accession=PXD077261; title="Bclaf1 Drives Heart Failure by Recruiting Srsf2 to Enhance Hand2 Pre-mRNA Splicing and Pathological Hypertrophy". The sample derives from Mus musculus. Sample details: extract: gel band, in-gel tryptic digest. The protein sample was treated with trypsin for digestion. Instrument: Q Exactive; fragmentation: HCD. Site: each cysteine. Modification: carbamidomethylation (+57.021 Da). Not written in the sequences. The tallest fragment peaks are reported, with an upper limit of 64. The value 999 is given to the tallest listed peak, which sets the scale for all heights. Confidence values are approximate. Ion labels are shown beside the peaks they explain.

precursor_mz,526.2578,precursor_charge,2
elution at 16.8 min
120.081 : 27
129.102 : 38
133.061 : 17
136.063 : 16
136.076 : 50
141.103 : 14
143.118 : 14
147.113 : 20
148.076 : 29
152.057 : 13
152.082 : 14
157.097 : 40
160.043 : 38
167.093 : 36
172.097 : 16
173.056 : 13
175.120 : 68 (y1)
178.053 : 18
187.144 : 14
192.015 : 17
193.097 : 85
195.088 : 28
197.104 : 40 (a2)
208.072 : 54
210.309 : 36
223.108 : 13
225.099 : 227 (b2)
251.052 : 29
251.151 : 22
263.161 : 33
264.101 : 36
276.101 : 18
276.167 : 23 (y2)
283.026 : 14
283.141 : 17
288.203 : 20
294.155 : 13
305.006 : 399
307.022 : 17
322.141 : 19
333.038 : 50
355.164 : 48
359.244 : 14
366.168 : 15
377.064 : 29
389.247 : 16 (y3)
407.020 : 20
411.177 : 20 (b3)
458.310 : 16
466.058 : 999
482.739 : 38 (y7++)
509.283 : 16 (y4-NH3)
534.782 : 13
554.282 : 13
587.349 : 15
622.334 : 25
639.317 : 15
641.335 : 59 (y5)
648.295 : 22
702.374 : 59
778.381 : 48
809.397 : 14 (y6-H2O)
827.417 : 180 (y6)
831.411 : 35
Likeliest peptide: SHWDHITR (secure, 99%)
Mods: none; Formula: C46H66N16O13; Theoretical neutral mass: 1050.4995 Da; Intensity explained: 20%; Backbone bonds with an ion: 6 of 7; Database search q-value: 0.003; Measured neutral mass: 1050.501 Da